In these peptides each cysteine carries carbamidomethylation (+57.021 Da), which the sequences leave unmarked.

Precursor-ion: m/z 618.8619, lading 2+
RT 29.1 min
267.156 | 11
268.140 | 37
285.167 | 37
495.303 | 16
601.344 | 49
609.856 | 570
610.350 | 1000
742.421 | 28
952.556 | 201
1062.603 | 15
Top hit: QRPIPLGVSNR (confidence 0.90)
Molecular formula: C53H93N19O15; Calculated monoisotopic mass: 1235.7099 Da; Observed mass: 1235.709 Da; Stretches of unproven order: Q1-R2, P3-I4, P5-N10
Marked peaks: 742.42 -> y7, 952.56 -> y9 +PI, 285.17 -> b2 +QR, 495.30 -> b4 +PI, 1062.60 -> b10, 267.16 -> b2-18, 268.14 -> b2-17, 609.86 -> precursor-18^2+, 610.35 -> precursor-17^2+

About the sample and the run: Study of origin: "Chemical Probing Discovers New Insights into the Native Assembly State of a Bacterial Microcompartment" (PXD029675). Material from Salmonella enterica subsp. enterica serovar Typhimurium str. LT2 was analysed. Recorded for this sample: strain: LT2; treatment: DSSO cross-linker. Proteins were digested with trypsin. Which instrument and fragmentation? Orbitrap Fusion Lumos and CID.